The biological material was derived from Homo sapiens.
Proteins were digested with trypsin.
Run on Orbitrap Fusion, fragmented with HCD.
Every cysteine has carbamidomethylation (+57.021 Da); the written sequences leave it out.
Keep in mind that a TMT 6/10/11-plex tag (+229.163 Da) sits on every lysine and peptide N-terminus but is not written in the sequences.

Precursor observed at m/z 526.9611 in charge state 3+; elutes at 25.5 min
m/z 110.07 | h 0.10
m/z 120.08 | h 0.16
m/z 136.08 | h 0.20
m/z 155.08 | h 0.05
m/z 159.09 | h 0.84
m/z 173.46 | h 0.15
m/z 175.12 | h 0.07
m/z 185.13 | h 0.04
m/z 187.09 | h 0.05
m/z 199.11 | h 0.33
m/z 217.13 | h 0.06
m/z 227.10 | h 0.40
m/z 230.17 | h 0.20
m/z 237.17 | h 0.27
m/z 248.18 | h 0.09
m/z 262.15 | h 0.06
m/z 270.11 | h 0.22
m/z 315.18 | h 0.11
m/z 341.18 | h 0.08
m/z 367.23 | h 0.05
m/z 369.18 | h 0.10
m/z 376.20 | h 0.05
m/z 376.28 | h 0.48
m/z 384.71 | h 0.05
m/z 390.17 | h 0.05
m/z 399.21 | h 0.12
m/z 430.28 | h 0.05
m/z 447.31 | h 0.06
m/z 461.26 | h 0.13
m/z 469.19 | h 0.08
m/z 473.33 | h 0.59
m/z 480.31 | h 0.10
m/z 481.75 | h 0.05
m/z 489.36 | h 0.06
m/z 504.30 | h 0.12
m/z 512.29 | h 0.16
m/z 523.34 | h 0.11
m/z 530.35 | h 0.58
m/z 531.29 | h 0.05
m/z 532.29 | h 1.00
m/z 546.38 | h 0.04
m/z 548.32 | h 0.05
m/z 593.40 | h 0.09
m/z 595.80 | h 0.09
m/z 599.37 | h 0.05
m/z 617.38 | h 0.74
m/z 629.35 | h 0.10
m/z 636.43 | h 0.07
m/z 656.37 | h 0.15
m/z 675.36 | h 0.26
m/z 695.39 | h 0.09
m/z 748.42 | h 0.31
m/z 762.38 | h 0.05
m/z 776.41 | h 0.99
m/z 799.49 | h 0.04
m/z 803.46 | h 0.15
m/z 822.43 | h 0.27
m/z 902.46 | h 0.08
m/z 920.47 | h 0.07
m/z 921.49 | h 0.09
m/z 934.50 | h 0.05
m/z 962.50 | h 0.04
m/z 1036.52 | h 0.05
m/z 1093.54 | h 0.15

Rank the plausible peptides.
SSGAPFWSGPK
Chance of being right: 99%

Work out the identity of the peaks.
120.08: imm(F); 155.08: internal GP; 159.09: imm(W); 230.17: cleaved tag; 237.17: y2²⁺; 376.28: y1; 461.26: b3; 473.33: y2; 504.30: a4; 530.35: y3; 532.29: b4; 599.37: y4-H2O; 617.38: y4; 629.35: b5; 748.42: a6; 776.41: b6; 803.46: y5; 934.50: a7; 962.50: b7

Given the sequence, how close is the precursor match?
The theoretical m/z is 526.9609, which gives an error of +0.4 ppm.

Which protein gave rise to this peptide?
Ubiquitin-like modifier-activating enzyme 1 (UBA1, P22314), residues 736 to 746.